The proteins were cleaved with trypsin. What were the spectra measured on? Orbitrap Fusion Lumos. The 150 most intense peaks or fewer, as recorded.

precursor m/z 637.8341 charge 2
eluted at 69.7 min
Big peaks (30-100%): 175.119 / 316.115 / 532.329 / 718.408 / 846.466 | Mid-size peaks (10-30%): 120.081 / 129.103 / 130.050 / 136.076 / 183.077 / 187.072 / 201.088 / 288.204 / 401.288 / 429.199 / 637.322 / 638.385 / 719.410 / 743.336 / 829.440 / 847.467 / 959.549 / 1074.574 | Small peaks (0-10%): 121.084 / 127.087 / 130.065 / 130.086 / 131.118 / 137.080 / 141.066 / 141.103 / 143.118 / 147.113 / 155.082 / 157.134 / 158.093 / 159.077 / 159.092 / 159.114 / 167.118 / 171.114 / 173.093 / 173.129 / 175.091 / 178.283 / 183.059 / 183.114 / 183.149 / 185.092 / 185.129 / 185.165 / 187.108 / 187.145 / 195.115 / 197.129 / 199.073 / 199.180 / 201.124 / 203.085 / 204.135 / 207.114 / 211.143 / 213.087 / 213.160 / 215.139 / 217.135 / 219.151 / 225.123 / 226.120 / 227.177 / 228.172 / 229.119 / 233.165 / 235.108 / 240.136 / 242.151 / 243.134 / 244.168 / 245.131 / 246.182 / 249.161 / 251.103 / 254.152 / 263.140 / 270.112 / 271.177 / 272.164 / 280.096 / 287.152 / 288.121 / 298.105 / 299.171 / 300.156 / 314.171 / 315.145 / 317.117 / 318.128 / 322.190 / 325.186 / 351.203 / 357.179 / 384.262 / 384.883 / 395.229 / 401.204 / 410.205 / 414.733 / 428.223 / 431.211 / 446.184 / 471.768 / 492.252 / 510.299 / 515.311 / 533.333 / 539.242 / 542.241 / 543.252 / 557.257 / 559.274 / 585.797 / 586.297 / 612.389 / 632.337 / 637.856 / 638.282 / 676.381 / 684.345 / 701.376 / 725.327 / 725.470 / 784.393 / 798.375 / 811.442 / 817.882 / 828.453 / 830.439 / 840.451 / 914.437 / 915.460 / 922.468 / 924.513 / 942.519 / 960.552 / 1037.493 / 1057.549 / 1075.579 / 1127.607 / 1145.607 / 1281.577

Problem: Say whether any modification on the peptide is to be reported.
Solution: Yes: acetylation on the N-terminus.

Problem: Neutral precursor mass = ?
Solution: Neutral mass: 1273.654 Da; formula: (m/z − 1.00728) × 2.

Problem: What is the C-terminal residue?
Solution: R, that is, arginine.

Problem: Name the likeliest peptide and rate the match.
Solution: [+42.0106]-SADLQWMIIR - 99%

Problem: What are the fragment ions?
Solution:
b1	130.050
y1-NH3	158.093
internal AD-CO	159.077
immonium W	159.092
a2	173.093
y1	175.119
b2-H2O	183.077
internal AD	187.072
internal II-CO	199.180
b2	201.088
internal DL-CO	201.124
internal MI-CO	217.135
internal II	227.177
internal DL	229.119
internal LQ	242.151
internal MI	245.131
y2-NH3	271.177
internal QW-CO	287.152
a3	288.121
y2	288.204
b3-H2O	298.105
internal ADL	300.156
internal QW	315.145
b3	316.115
b3 13C	317.117
internal WM	318.128
internal DLQ	357.179
y3-NH3	384.262
a4	401.204
y3	401.288
b4	429.199
internal WMI	431.211
internal QWM	446.184
y7-NH3^2+	471.768
y4	532.329
y4 13C	533.333
b5-H2O	539.242
b5	557.257
internal LQWM	559.274
y5-NH3	701.376
y5	718.408
y5 13C	719.410
b6-H2O	725.327
b6	743.336
y6-NH3	829.440
y6-NH3 13C	830.439
y6	846.466
y6 13C	847.467
y7-NH3	942.519
y7	959.549
y7 13C	960.552
y8-NH3	1057.549
y8	1074.574
y8 13C	1075.579
y9-H2O	1127.607
y9	1145.607

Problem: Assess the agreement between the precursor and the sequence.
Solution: The calculated m/z equals 637.8317; accordingly, the error equals +3.7 ppm.

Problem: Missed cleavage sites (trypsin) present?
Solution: Zero.